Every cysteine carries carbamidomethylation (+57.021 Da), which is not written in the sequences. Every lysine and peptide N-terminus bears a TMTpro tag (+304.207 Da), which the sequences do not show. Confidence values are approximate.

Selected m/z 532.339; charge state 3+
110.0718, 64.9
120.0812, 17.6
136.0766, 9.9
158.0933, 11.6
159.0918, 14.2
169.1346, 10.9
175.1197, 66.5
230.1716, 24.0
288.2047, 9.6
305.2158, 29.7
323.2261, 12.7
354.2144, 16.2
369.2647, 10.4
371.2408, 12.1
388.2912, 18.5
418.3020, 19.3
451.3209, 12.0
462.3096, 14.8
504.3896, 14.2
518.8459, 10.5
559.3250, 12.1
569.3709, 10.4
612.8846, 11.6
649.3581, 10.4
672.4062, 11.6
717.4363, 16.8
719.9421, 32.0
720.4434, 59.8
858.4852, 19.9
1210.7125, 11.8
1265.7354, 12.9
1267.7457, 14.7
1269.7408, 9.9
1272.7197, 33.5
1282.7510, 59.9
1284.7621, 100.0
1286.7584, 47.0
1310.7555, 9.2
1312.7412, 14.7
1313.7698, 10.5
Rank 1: KWLTSPVR (firm)
Modifications: only the fixed ones
Elemental formula: C62[13C]14H125N15[15N]4O17
Calculated monoisotopic mass: 1593.9852 Da
Intensity explained: 28%
Bond coverage: 6 of 7
Order not shown by the fragments: P6-V7
Fragment ions:
110.0718, 64.9 = ?
120.0812, 17.6 = ?
136.0766, 9.9 = ?
158.0933, 11.6 = y1-NH3+
159.0918, 14.2 = immonium W
169.1346, 10.9 = ?
175.1197, 66.5 = y1+
230.1716, 24.0 = ?
288.2047, 9.6 = ?
305.2158, 29.7 = cleaved tag
323.2261, 12.7 = ?
354.2144, 16.2 = y3-NH3+
369.2647, 10.4 = b1++
371.2408, 12.1 = y3+
388.2912, 18.5 = ?
418.3020, 19.3 = ?
451.3209, 12.0 = ?
462.3096, 14.8 = b2++
504.3896, 14.2 = ?
518.8459, 10.5 = b3++
559.3250, 12.1 = y5+
569.3709, 10.4 = b4++
612.8846, 11.6 = b5++
649.3581, 10.4 = ?
672.4062, 11.6 = y6+
717.4363, 16.8 = ?
719.9421, 32.0 = ?
720.4434, 59.8 = ?
858.4852, 19.9 = y7+
1210.7125, 11.8 = ?
1265.7354, 12.9 = ?
1267.7457, 14.7 = ?
1269.7408, 9.9 = ?
1272.7197, 33.5 = ?
1282.7510, 59.9 = ?
1284.7621, 100.0 = ?
1286.7584, 47.0 = ?
1310.7555, 9.2 = ?
1312.7412, 14.7 = ?
1313.7698, 10.5 = ?

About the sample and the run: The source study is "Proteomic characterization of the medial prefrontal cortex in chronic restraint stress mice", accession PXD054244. The sample is from Mus musculus. Sample conditions: material: medial prefrontal cortex. Peptides were generated by digestion with trypsin. Acquisition was done on Orbitrap Fusion Lumos.